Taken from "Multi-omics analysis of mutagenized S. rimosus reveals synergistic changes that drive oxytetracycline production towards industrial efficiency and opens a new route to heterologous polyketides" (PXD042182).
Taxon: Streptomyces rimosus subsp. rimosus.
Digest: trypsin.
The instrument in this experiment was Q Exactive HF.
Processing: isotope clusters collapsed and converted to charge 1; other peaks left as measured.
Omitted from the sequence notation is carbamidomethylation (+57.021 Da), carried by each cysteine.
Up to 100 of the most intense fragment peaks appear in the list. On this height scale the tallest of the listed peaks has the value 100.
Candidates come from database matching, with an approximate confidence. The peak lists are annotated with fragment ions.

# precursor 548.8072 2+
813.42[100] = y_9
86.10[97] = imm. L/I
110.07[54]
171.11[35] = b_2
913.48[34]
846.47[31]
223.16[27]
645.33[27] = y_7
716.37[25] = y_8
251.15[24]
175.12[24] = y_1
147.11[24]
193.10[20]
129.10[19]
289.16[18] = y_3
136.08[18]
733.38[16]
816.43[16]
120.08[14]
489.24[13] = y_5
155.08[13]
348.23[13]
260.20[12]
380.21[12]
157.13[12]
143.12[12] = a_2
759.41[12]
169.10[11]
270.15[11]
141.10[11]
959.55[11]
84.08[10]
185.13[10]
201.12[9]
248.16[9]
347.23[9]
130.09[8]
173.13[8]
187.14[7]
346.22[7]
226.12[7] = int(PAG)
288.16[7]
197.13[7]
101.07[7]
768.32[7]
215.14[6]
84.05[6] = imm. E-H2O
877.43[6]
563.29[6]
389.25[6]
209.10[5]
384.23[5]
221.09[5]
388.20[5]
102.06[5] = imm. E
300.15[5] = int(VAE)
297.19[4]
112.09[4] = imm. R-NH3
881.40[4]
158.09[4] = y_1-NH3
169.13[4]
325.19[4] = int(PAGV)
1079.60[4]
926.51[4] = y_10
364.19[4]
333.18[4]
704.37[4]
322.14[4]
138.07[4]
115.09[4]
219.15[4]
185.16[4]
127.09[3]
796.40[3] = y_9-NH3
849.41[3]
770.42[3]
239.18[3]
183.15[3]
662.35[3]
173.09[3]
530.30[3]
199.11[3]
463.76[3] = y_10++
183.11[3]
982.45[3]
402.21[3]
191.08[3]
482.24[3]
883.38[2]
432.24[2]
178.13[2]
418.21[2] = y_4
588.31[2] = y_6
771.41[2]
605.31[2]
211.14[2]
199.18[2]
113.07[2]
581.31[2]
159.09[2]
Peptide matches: {"VALPAGVAEGGR": "99%"}
Precursor mass error: -3.5 ppm
Matched intensity: 37%
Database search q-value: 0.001
From protein: N-acetylglucosamine-6-phosphate deacetylase (nagA, A0ABY3Z079)
Residues: 23-34
Order not shown by the fragments: V1-A2